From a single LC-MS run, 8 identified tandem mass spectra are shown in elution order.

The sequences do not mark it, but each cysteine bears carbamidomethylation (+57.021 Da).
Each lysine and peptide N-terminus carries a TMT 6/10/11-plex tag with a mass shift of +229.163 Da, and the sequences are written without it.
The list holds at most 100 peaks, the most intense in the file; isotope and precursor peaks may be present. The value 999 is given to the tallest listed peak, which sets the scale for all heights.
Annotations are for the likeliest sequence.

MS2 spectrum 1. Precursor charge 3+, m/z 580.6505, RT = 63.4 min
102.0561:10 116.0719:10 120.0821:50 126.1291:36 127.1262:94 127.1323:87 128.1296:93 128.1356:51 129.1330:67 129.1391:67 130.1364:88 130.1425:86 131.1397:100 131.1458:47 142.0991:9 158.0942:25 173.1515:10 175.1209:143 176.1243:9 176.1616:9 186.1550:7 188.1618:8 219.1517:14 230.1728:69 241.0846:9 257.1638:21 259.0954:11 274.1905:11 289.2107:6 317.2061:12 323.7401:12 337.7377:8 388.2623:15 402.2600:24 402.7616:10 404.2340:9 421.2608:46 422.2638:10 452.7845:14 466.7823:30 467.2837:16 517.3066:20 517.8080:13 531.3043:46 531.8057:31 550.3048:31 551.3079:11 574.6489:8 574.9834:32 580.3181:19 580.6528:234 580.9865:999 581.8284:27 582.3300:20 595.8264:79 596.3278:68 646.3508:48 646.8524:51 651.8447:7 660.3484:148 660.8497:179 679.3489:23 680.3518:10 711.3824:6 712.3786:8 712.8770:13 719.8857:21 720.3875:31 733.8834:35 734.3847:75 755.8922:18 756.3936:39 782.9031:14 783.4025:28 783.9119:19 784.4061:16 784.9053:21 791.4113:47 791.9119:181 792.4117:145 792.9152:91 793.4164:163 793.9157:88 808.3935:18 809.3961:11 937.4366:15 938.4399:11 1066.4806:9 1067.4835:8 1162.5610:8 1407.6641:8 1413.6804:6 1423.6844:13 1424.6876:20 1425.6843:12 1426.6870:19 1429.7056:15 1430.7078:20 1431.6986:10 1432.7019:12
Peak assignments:
  175.1209 y1 +R
  274.1905 y2 +V
  421.2608 y3 +F
  550.3048 y4 +E
  679.3489 y5 +E
  808.3935 y6 +E
  937.4366 y7 +E
  1066.4806 y8 +E
  712.3786 y9(2+) +K
  317.2061 b1 +S
  337.7377 b2(2+) +K
  402.2600 b3(2+) +E
  466.7823 b4(2+) +E
  531.3043 b5(2+) +E
  595.8264 b6(2+) +E
  660.3484 b7(2+) +E
  733.8834 b8(2+) +F
  158.0942 y1-17
  257.1638 y2-17
  404.2340 y3-17
  289.2107 a1
  574.6489 parent-18(3+)
  580.6528 parent(3+)
  102.0561 imm(E)
  120.0821 imm(F)
  230.1728 whole tag
  126.1291 reporter
  127.1262 reporter
  127.1323 reporter
  128.1296 reporter
  128.1356 reporter
  129.1330 reporter
  129.1391 reporter
  130.1364 reporter
  130.1425 reporter
  131.1397 reporter
  131.1458 reporter
  176.1243 y1 iso1
  402.7616 b3(2+) iso1
  422.2638 y3 iso1
  467.2837 b4(2+) iso1
  531.8057 b5(2+) iso1
  551.3079 y4 iso1
  596.3278 b6(2+) iso1
  660.8497 b7(2+) iso1
  680.3518 y5 iso1
  712.8770 y9(2+) iso1
  809.3961 y6 iso1
  938.4399 y7 iso1
  1067.4835 y8 iso1
Ranked matches:
  SKEEEEEFVR (99%)
Calculated monoisotopic mass: 1738.9143 Da | Explained intensity: 48%

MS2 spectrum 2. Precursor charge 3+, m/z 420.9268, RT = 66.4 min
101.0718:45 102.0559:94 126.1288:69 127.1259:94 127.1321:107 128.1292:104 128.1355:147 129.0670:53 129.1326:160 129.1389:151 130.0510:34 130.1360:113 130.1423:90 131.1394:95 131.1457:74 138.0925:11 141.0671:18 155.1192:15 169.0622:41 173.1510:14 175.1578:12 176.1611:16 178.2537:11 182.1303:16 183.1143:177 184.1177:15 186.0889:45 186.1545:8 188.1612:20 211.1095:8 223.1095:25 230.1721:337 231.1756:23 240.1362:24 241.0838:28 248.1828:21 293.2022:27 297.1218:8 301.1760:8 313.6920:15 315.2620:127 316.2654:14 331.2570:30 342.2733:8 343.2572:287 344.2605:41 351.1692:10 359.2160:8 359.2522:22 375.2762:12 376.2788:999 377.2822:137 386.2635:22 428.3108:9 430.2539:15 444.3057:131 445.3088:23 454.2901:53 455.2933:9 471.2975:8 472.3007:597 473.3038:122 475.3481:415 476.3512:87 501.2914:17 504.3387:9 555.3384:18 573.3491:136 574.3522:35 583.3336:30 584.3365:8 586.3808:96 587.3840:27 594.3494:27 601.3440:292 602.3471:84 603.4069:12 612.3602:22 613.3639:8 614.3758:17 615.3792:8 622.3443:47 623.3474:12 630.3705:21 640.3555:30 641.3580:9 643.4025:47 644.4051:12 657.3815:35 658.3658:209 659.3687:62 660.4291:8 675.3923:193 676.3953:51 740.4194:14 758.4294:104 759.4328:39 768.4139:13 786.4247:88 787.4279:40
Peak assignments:
  376.2788 y1 +K
  475.3481 y2 +V
  603.4069 y3 +Q
  660.4291 y4 +G
  343.2572 b1 +L
  472.3007 b2 +E
  601.3440 b3 +E
  658.3658 b4 +G
  786.4247 b5 +Q
  359.2522 y1-17
  586.3808 y3-17
  643.4025 y4-17
  454.2901 b2-18
  583.3336 b3-18
  640.3555 b4-18
  768.4139 b5-18
  315.2620 a1
  444.3057 a2
  573.3491 a3
  630.3705 a4
  758.4294 a5
  186.0889 internal GQ
  101.0718 imm(Q)
  102.0559 imm(E)
  230.1721 whole tag
  126.1288 reporter
  127.1259 reporter
  127.1321 reporter
  128.1292 reporter
  128.1355 reporter
  129.1326 reporter
  129.1389 reporter
  130.1360 reporter
  130.1423 reporter
  131.1394 reporter
  131.1457 reporter
  231.1756 whole tag iso1
  316.2654 a1 iso1
  344.2605 b1 iso1
  377.2822 y1 iso1
  445.3088 a2 iso1
  455.2933 b2-18 iso1
  473.3038 b2 iso1
  476.3512 y2 iso1
  574.3522 a3 iso1
  584.3365 b3-18 iso1
  587.3840 y3-17 iso1
  602.3471 b3 iso1
  641.3580 b4-18 iso1
  644.4051 y4-17 iso1
  659.3687 b4 iso1
  759.4328 a5 iso1
  787.4279 b5 iso1
Ranked matches:
  LEEGQVK (99%)
Calculated monoisotopic mass: 1259.7491 Da | Explained intensity: 84%

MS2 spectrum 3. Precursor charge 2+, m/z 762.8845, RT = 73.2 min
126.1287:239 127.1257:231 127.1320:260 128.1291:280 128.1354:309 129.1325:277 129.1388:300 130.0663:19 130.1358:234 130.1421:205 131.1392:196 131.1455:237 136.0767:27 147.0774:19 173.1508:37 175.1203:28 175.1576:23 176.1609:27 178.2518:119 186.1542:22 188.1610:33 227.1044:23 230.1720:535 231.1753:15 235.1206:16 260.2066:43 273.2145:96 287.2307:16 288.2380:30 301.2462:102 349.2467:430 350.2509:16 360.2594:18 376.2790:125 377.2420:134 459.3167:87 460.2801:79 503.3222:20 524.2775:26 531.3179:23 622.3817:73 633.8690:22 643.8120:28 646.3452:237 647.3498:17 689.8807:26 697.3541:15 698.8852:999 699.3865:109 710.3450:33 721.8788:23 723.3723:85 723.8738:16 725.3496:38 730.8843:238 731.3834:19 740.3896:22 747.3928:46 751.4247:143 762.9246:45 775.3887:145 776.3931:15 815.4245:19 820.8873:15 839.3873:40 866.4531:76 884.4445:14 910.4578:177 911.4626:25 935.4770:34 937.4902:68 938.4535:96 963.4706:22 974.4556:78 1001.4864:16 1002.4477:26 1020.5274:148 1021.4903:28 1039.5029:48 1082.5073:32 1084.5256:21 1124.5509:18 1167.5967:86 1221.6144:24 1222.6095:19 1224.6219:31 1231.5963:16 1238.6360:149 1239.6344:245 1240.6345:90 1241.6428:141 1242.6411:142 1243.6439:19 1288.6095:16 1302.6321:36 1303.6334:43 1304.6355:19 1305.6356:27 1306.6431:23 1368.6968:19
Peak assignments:
  376.2790 y1 +K
  815.4245 y4 +EYM[Oxidation]
  1001.4864 y6 +AD
  377.2420 b1 +F
  524.2775 b2 +M[Oxidation]
  710.3450 b4 +AD
  839.3873 b5 +E
  1002.4477 b6 +Y
  459.3167 y2-64
  622.3817 y3-64
  751.4247 y4-64
  866.4531 y5-64
  937.4902 y6-64
  1084.5256 y7-64
  460.2801 b2-64
  531.3179 b3-64
  646.3452 b4-64
  775.3887 b5-64
  938.4535 b6-64
  349.2467 a1
  974.4556 a6
  730.8843 parent-64(2+)
  136.0767 imm(Y)
  230.1720 whole tag
  126.1287 reporter
  127.1257 reporter
  127.1320 reporter
  128.1291 reporter
  128.1354 reporter
  129.1325 reporter
  129.1388 reporter
  130.1358 reporter
  130.1421 reporter
  131.1392 reporter
  131.1455 reporter
  231.1753 whole tag iso1
  350.2509 a1 iso1
  647.3498 b4-64 iso1
  731.3834 parent-64(2+) iso1
  776.3931 b5-64 iso1
Ranked matches:
  FM[Oxidation]ADEYM[Oxidation]K (90%)
Calculated monoisotopic mass: 1523.7406 Da | Explained intensity: 59%

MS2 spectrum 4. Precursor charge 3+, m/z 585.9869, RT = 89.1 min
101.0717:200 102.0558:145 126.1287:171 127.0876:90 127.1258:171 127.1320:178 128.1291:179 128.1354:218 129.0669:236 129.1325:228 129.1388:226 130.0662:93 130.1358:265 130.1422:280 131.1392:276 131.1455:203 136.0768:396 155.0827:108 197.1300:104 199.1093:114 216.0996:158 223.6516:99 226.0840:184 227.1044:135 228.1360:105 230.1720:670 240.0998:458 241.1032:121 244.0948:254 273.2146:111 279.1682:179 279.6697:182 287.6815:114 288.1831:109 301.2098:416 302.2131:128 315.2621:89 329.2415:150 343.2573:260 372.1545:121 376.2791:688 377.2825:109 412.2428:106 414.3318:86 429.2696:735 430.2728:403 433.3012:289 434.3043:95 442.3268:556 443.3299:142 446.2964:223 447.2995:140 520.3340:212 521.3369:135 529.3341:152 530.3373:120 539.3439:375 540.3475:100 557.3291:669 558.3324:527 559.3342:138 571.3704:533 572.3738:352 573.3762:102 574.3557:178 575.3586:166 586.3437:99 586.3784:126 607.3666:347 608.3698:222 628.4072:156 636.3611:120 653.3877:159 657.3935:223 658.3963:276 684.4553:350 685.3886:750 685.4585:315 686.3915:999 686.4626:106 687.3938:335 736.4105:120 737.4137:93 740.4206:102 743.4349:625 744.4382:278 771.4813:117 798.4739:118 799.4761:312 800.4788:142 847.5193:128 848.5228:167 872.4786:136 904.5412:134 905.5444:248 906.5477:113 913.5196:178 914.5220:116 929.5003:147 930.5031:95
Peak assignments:
  376.2791 y1 +K
  539.3439 y2 +Y
  653.3877 y3 +N
  740.4206 y4 +S
  343.2573 b1 +L
  442.3268 b2 +V
  628.4072 b3 +W
  743.4349 b4 +D
  872.4786 b5 +E
  929.5003 b6 +G
  521.3369 y2-18
  636.3611 y3-17
  315.2621 a1
  414.3318 a2
  102.0558 imm(E)
  136.0768 imm(Y)
  230.1720 whole tag
  126.1287 reporter
  127.1258 reporter
  127.1320 reporter
  128.1291 reporter
  128.1354 reporter
  129.1325 reporter
  129.1388 reporter
  130.1358 reporter
  130.1422 reporter
  131.1392 reporter
  131.1455 reporter
  377.2825 y1 iso1
  443.3299 b2 iso1
  540.3475 y2 iso1
  744.4382 b4 iso1
  930.5031 b6 iso1
Ranked matches:
  LVWDEGSSNYK (99%)
Calculated monoisotopic mass: 1754.9245 Da | Explained intensity: 34%

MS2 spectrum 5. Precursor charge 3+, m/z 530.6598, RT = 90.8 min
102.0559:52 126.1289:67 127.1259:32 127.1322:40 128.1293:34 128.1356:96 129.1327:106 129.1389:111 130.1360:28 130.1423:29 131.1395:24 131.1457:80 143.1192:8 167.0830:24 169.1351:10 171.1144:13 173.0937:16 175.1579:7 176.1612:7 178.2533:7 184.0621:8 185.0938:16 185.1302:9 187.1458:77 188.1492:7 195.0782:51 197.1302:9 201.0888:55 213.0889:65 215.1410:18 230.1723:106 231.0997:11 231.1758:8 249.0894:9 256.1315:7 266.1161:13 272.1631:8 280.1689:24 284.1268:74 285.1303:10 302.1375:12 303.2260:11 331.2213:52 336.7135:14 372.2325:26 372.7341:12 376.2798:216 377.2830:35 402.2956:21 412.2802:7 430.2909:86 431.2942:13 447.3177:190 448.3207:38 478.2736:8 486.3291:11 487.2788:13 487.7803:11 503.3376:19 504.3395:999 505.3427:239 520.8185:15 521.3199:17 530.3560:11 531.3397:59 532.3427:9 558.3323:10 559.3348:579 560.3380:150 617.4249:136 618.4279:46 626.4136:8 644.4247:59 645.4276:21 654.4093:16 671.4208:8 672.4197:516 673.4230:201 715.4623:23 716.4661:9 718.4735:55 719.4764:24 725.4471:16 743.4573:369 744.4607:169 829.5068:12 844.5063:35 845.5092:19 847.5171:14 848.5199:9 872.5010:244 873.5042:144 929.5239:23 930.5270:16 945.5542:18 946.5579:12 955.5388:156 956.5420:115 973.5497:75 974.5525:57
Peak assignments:
  376.2798 y1 +K
  447.3177 y2 +A
  504.3395 y3 +G
  617.4249 y4 +L
  718.4735 y5 +T
  847.5171 y6 +E
  331.2213 b1 +T
  430.2909 b2 +V
  559.3348 b3 +E
  672.4197 b4 +I
  743.4573 b5 +A
  872.5010 b6 +E
  973.5497 b7 +T
  486.3291 y3-18
  829.5068 y6-18
  412.2802 b2-18
  654.4093 b4-18
  725.4471 b5-18
  955.5388 b7-18
  303.2260 a1
  402.2956 a2
  644.4247 a4
  715.4623 a5
  844.5063 a6
  945.5542 a7
  143.1192 internal LG-28
  171.1144 internal LG
  173.0937 internal AE-28
  185.1302 internal IA
  187.1458 internal TL-28
  197.1302 internal TL-18
  201.0888 internal AE
  213.0889 internal ET-18
  215.1410 internal TL
  231.0997 internal ET
  272.1631 internal TLG
  284.1268 internal AET-18
  302.1375 internal AET
  102.0559 imm(E)
  230.1723 whole tag
  126.1289 reporter
  127.1259 reporter
  127.1322 reporter
  128.1293 reporter
  128.1356 reporter
  129.1327 reporter
  129.1389 reporter
  130.1360 reporter
  130.1423 reporter
  131.1395 reporter
  131.1457 reporter
  188.1492 internal TL-28 iso1
  231.1758 whole tag iso1
  285.1303 internal AET-18 iso1
  377.2830 y1 iso1
  431.2942 b2 iso1
  448.3207 y2 iso1
  505.3427 y3 iso1
  560.3380 b3 iso1
  618.4279 y4 iso1
  645.4276 a4 iso1
  673.4230 b4 iso1
  716.4661 a5 iso1
  719.4764 y5 iso1
  744.4607 b5 iso1
  845.5092 a6 iso1
  848.5199 y6 iso1
  873.5042 b6 iso1
  946.5579 a7 iso1
  956.5420 b7-18 iso1
  974.5525 b7 iso1
Ranked matches:
  TVEIAETLGAK (99%)
Calculated monoisotopic mass: 1588.9442 Da | Explained intensity: 93%

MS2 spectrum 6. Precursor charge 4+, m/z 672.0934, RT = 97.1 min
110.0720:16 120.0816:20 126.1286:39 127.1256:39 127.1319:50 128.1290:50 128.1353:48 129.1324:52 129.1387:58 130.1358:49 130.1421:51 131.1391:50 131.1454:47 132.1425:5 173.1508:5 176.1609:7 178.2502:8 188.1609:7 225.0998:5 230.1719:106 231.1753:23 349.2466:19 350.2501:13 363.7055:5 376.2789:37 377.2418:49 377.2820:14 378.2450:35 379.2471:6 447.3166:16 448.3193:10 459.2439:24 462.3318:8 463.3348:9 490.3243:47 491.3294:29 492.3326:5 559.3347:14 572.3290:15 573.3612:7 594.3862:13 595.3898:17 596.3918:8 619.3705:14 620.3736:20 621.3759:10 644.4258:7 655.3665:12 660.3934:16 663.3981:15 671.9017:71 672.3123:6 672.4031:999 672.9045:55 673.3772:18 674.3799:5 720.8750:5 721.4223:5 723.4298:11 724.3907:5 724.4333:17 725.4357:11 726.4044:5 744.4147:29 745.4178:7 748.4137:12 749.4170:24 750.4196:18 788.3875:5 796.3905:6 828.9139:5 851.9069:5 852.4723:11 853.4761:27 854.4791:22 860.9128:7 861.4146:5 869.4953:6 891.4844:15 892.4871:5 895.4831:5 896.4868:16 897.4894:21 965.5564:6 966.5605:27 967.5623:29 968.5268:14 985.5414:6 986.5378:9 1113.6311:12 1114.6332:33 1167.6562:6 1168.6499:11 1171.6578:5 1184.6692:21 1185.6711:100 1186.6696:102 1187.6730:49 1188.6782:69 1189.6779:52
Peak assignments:
  376.2789 y1 +K
  490.3243 y2 +N
  724.3907 y4 +SM[Oxidation]
  459.2439 b2 +ND
  572.3290 b3 +L
  744.4147 b5 +TA
  891.4844 b6 +F
  796.3905 b12(2+)
  860.9128 b13(2+) +E
  573.3612 y3-64
  660.3934 y4-64
  655.3665 b4-18
  726.4044 b5-18
  851.9069 b13-18(2+)
  110.0720 imm(H)
  120.0816 imm(F)
  230.1719 whole tag
  126.1286 reporter
  127.1256 reporter
  127.1319 reporter
  128.1290 reporter
  128.1353 reporter
  129.1324 reporter
  129.1387 reporter
  130.1358 reporter
  130.1421 reporter
  131.1391 reporter
  131.1454 reporter
  132.1425 reporter iso1
  231.1753 whole tag iso1
  377.2820 y1 iso1
  491.3294 y2 iso1
  492.3326 y2 iso2
  745.4178 b5 iso1
  861.4146 b13(2+) iso1
  892.4871 b6 iso1
Ranked matches:
  NDLTAFM[Oxidation]ESLHSELQSM[Oxidation]NK (99%)
Calculated monoisotopic mass: 2684.3191 Da | Explained intensity: 31%

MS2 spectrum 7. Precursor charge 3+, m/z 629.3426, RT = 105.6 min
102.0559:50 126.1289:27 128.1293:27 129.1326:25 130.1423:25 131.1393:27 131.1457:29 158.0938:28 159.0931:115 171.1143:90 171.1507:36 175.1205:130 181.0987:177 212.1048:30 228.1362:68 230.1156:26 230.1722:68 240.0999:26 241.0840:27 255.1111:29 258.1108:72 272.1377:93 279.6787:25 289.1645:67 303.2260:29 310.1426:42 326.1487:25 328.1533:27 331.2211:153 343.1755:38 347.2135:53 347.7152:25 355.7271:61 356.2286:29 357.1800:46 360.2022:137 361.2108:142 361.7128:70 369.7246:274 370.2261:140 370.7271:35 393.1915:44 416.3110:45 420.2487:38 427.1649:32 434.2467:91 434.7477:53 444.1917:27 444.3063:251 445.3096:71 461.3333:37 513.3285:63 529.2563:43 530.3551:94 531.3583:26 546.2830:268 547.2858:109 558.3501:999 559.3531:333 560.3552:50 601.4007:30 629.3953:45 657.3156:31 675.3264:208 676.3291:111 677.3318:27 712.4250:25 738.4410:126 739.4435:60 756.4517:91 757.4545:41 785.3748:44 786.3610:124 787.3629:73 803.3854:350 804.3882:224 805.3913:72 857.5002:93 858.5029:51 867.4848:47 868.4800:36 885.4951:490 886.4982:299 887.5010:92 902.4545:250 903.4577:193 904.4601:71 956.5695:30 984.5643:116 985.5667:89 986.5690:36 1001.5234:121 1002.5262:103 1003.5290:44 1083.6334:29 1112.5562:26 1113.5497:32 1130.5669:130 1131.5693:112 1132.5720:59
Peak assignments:
  175.1205 y1 +R
  289.1645 y2 +N
  360.2022 y3 +A
  546.2830 y4 +W
  675.3264 y5 +E
  803.3854 y6 +Q
  902.4545 y7 +V
  1001.5234 y8 +V
  1130.5669 y9 +E
  331.2211 b1 +T
  444.3063 b2 +L
  558.3501 b3 +N
  756.4517 b5 +PT
  885.4951 b6 +E
  984.5643 b7 +V
  1083.6334 b8 +V
  158.0938 y1-17
  272.1377 y2-17
  343.1755 y3-17
  529.2563 y4-17
  657.3156 y5-18
  785.3748 y6-18
  786.3610 y6-17
  393.1915 y6-18(2+)
  1112.5562 y9-18
  1113.5497 y9-17
  738.4410 b5-18
  867.4848 b6-18
  303.2260 a1
  416.3110 a2
  530.3551 a3
  857.5002 a6
  956.5695 a7
  212.1048 internal NP
  228.1362 internal LN
  230.1156 internal QE-28
  240.0999 internal QE-18
  258.1108 internal QE
  310.1426 internal PTE-18
  328.1533 internal PTE
  357.1800 internal VQE
  444.1917 internal QEW
  102.0559 imm(E)
  159.0931 imm(W)
  230.1722 whole tag
  126.1289 reporter
  128.1293 reporter
  129.1326 reporter
  130.1423 reporter
  131.1393 reporter
  131.1457 reporter
  445.3096 b2 iso1
  531.3583 a3 iso1
  547.2858 y4 iso1
  559.3531 b3 iso1
  560.3552 b3 iso2
  676.3291 y5 iso1
  677.3318 y5 iso2
  739.4435 b5-18 iso1
  757.4545 b5 iso1
  787.3629 y6-17 iso1
  804.3882 y6 iso1
  805.3913 y6 iso2
  858.5029 a6 iso1
  886.4982 b6 iso1
  887.5010 b6 iso2
  903.4577 y7 iso1
  904.4601 y7 iso2
  985.5667 b7 iso1
  986.5690 b7 iso2
  1002.5262 y8 iso1
  1003.5290 y8 iso2
  1131.5693 y9 iso1
  1132.5720 y9 iso2
Ranked matches:
  TLNPTEVVQEWANR (99%)
Calculated monoisotopic mass: 1884.9897 Da | Explained intensity: 82%

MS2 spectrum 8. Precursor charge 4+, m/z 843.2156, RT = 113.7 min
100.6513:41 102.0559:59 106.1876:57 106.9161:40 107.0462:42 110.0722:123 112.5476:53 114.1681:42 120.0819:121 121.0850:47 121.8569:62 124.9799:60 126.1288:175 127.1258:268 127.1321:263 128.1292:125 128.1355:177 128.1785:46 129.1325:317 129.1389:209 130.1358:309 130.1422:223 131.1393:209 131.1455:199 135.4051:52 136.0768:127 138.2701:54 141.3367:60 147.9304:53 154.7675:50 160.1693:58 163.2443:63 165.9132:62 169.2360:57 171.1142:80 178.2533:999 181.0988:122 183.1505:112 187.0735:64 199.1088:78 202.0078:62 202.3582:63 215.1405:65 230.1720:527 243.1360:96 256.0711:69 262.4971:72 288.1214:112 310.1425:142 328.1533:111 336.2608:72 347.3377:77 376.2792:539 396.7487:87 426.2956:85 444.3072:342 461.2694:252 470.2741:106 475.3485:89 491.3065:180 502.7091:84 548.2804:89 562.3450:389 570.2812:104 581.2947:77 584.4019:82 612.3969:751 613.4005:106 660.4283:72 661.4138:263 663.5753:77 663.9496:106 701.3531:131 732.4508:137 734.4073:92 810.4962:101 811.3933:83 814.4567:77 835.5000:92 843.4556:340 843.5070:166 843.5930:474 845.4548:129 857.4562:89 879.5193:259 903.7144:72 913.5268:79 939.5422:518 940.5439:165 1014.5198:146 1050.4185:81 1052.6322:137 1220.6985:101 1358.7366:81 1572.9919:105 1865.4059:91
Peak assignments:
  376.2792 y1 +K
  491.3065 y2 +D
  562.3450 y3 +A
  661.4138 y4 +V
  732.4508 y5 +A
  879.5193 y6 +F
  1220.6985 y9 +NQV
  845.4548 y14(2+)
  444.3072 b2 +TL
  612.3969 b4 +PA
  810.4962 b6 +PT
  939.5422 b7 +E
  1052.6322 b8 +I
  426.2956 b2-18
  584.4019 a4
  288.1214 internal ETG
  310.1425 internal PTE-18
  328.1533 internal PTE
  570.2812 internal PTEIE
  102.0559 imm(E)
  110.0722 imm(H)
  120.0819 imm(F)
  230.1720 whole tag
  126.1288 reporter
  127.1258 reporter
  127.1321 reporter
  128.1292 reporter
  128.1355 reporter
  129.1325 reporter
  129.1389 reporter
  130.1358 reporter
  130.1422 reporter
  131.1393 reporter
  131.1455 reporter
  613.4005 b4 iso1
  940.5439 b7 iso1
Ranked matches:
  TLPAPTEIETGEIVGGFAHNQVFAVADK (90%)
Calculated monoisotopic mass: 3368.8022 Da | Explained intensity: 56%

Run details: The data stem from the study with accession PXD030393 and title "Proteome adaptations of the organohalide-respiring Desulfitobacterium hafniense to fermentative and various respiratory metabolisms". This sample is of Desulfitobacterium hafniense DCB-2 origin. Experimental condition: strain: DCB-2; material: cells; extract: OFF-Gel peptide fraction; fraction: 02. Digestion: trypsin. These are HCD spectra acquired on Orbitrap Fusion Lumos.